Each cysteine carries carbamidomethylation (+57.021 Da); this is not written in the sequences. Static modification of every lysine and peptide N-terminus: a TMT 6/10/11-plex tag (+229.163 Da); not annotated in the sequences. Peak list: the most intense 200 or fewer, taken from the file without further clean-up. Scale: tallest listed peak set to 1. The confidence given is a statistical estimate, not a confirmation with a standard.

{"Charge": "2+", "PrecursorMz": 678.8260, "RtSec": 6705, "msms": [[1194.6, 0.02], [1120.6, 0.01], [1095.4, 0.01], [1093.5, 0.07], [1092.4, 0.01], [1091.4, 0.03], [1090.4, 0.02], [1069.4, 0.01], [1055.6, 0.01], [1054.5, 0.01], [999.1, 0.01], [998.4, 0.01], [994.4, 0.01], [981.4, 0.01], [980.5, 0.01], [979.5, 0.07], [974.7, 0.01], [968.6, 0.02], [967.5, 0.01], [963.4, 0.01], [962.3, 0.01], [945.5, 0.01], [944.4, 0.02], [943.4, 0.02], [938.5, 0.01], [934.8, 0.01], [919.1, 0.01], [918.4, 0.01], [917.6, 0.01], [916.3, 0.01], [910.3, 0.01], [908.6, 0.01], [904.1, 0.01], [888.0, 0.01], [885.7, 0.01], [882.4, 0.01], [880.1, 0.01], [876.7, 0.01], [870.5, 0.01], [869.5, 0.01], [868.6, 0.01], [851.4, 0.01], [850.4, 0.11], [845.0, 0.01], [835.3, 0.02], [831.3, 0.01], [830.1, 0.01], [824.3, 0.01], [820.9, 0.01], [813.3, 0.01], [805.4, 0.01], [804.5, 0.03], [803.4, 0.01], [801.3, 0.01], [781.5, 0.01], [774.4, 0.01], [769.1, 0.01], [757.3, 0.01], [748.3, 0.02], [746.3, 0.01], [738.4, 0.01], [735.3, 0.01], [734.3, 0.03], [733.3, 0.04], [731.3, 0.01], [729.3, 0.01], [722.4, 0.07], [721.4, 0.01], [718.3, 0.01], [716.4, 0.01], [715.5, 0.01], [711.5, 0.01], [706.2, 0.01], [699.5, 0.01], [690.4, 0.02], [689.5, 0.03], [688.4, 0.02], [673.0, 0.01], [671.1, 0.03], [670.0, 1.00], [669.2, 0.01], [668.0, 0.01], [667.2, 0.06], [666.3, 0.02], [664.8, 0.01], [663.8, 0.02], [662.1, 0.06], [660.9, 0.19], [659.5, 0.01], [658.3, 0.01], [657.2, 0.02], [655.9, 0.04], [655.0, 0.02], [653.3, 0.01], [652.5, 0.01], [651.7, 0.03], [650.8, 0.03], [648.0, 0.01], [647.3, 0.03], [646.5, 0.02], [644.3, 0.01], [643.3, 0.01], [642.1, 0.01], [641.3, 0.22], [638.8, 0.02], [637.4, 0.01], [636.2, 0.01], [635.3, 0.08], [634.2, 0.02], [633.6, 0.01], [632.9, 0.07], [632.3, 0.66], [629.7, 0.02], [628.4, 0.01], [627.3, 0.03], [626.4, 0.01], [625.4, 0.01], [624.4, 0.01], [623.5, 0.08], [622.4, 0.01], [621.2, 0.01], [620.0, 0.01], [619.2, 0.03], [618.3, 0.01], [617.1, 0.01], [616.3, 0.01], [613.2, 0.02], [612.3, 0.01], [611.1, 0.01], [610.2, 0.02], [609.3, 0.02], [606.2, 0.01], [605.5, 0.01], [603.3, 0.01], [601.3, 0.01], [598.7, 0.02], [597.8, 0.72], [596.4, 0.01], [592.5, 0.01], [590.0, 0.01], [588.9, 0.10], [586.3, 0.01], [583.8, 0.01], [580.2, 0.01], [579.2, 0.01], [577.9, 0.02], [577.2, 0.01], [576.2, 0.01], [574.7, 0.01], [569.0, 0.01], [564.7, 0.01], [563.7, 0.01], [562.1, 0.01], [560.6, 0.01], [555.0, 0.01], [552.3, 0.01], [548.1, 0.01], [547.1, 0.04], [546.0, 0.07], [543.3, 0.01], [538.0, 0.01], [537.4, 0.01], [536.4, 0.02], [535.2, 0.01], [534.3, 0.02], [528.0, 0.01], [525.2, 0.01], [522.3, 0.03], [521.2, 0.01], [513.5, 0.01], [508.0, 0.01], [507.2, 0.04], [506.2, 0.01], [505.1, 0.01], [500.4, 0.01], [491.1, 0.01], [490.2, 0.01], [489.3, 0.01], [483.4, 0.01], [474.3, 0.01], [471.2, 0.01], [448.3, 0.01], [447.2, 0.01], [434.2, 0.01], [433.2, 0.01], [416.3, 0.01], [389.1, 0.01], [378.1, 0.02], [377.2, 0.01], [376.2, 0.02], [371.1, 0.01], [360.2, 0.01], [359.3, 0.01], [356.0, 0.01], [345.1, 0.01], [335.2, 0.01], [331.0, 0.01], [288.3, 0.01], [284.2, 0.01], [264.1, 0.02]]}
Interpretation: EYSLQENTSG
Estimated probability: 99%
Alternatives: none found
Monoisotopic mass: 1355.6408 Da
Precursor error: -2.5 ppm
Explained intensity: 27%
Precursor neutral mass: 1355.637 Da
Cleavage: one end was not made by the enzyme
Stretches of unproven order: E1-Y2, T8-G10
Marked peaks: y4 (378.1), y5 (507.2), y5 iso1 (508.0), b2 (522.3), b3 (609.3), y6 (635.3), y6 iso1 (636.2), prec-18(2+) (670.0), b4 (722.4), y8 (835.3), b5 (850.4), b5 iso1 (851.4), b6 (979.5), b7 (1093.5)

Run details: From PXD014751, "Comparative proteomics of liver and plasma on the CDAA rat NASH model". The sample analysed here came from Rattus norvegicus. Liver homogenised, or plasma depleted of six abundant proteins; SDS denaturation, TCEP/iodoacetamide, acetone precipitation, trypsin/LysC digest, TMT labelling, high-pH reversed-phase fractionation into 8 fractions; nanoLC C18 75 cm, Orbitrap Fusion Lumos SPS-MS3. Recorded for this sample: strain: Han Wistar (RjHan:WI); time: 12 weeks on diet; diet: CDAA and CSAA animals mixed in one TMT plex. The peptides come from proteins digested with trypsin. MS instrument: Orbitrap Fusion Lumos | fragmentation: CID. Low-resolution MS/MS; allow 0.5 m/z on fragment masses.